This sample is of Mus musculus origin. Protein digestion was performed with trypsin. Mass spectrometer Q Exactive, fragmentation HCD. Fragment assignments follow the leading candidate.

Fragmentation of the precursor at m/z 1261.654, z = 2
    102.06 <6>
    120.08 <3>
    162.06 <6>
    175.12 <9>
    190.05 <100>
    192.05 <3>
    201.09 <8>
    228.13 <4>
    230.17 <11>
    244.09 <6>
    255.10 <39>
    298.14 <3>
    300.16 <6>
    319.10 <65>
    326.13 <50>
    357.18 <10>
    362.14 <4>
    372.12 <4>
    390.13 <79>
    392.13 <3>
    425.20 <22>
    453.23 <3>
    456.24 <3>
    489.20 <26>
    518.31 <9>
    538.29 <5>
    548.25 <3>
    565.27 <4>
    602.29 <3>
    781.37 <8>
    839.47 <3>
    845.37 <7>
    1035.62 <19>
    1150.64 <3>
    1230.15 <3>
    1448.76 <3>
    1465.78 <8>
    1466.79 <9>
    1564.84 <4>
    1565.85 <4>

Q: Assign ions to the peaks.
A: 175.12 y1; 565.27 y4; 1035.62 y6; 1150.64 y7; 1465.78 y10; 1564.84 y11; 839.47 y12 2+; 190.05 b1; 319.10 b2; 390.13 b3; 489.20 b4; 602.29 b5; 845.37 b7; 548.25 y4-NH3; 1448.76 y10-NH3; 255.10 b2-CH4SO; 326.13 b3-CH4SO; 372.12 b3-H2O; 425.20 b4-CH4SO; 538.29 b5-CH4SO; 781.37 b7-CH4SO; 162.06 a1; 362.14 a3; 201.09 int. EA; 228.13 int. LN; 244.09 int. NE; 300.16 int. EAV; 357.18 int. LNE; 456.24 int. VLNE; 102.06 imm. E; 120.08 imm. F; 230.17 whole tag; 1466.79 y10 isotope; 1565.85 y11 isotope

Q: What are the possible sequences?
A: (ac)-M(ox)EAVLNELVSVEDLK(tmt)NFER - 0.99

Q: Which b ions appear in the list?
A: b1, b2, b3, b4, b5 and b7.